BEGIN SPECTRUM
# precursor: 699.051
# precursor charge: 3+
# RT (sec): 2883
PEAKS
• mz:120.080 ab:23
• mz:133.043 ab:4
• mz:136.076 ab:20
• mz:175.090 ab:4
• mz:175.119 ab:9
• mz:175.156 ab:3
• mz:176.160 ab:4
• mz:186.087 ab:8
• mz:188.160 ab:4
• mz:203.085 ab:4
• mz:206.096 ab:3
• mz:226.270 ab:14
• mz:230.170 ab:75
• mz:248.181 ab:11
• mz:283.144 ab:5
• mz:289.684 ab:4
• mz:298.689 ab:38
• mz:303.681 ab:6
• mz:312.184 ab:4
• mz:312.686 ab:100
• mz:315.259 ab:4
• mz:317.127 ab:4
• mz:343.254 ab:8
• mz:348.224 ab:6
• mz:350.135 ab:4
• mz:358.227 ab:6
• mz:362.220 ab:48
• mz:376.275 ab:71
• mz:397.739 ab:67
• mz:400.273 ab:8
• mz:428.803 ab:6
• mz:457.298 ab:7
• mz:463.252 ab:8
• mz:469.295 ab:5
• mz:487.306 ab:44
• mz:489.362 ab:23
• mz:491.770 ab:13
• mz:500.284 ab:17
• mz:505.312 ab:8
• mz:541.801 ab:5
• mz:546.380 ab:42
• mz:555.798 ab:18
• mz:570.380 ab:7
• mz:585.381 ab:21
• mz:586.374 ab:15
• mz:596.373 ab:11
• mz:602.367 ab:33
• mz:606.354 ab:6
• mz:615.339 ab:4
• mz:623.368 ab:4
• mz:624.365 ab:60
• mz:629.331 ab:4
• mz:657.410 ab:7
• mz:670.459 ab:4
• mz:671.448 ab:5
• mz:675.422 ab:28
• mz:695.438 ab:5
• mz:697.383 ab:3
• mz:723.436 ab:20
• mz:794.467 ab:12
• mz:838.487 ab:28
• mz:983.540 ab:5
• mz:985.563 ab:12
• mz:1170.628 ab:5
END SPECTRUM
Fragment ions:
y1+ 376.28
y2+ 489.36
y3+ 546.38
y4+ 675.42
y5+ 838.49
y6+ 985.56
y8+ 1170.63
b2+ 400.27
b3+ 487.31
b4+ 624.37
b4++ 312.69
b5+ 723.44
b5++ 362.22
b6+ 794.47
b6++ 397.74
b8++ 491.77
b9++ 555.80
b10++ 629.33
y4-H2O+ 657.41
b3-H2O+ 469.30
b4-H2O+ 606.35
b4-H2O++ 303.68
a4+ 596.37
a5+ 695.44
int(AM-CO) 175.09
int(GQ) 186.09
int(AM) 203.09
int(MGQ) 317.13
int(YEG) 350.14
F immonium 120.08
Y immonium 136.08
tag ion 230.17
Possible sequences:
- [TMT6plex]-GLSHVAMGQFYEGIK[TMT6plex] [0.99]
Modified residues: a TMT 6/10/11-plex tag on the N-terminus and a TMT 6/10/11-plex tag on K15
Formula: C90[13C]8H153N21[15N]2O25S
Backbone bonds with an ion: 13 of 14
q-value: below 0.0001
Source protein: Tetratricopeptide repeat protein 13 (TTC13, Q8NBP0)
Residues: 392-406
Taxon: Homo sapiens
Residues whose order the peaks leave open: G1-L2

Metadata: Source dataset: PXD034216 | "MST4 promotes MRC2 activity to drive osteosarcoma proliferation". This one is from Homo sapiens. Sample conditions: strain: SaOS-2; material: osteosarcoma cells; tmt mix: MST4 overexpression and empty vector control, three replicates each. Digested with trypsin. The instrument in this experiment was Orbitrap Fusion; ions were fragmented by HCD.